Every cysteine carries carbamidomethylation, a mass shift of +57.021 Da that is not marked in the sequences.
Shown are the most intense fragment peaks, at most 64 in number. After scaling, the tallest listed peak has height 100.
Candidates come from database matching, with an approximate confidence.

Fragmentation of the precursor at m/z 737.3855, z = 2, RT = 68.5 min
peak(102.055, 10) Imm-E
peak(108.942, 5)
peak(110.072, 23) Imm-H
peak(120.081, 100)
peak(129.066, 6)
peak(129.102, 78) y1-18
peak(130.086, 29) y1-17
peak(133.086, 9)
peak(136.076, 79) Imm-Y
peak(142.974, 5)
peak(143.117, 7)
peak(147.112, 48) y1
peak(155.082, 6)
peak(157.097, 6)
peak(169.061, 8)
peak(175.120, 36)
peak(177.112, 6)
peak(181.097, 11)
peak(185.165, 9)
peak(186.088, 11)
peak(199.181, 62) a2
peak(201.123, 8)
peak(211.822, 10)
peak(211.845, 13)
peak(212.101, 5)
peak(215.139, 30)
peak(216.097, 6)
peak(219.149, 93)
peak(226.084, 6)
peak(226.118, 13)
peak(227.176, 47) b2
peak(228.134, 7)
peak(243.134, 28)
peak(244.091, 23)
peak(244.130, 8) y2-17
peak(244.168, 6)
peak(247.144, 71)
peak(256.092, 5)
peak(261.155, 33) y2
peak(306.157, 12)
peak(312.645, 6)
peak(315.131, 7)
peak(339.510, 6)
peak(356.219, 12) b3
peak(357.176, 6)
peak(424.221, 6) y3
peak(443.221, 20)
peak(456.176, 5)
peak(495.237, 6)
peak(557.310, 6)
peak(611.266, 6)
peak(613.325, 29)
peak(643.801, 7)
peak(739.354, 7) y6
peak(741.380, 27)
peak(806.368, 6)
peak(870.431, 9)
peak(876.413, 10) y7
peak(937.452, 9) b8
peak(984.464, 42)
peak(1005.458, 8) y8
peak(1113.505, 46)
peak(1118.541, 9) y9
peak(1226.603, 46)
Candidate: ILELEHDSLYNK
ID confidence: high
PTMs: none
Calculated mass: 1472.7511 Da
Precursor error: +3.6 ppm
Intensity explained: 36%
Bonds covered: 9 of 11
Observed mass: 1472.756 Da
Stretches of unproven order: D7-S8

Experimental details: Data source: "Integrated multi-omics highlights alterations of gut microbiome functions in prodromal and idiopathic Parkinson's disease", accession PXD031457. The sample: organism: human gut metagenome; material: feces. Enzyme: trypsin. Instrument for these spectra: Q Exactive HF.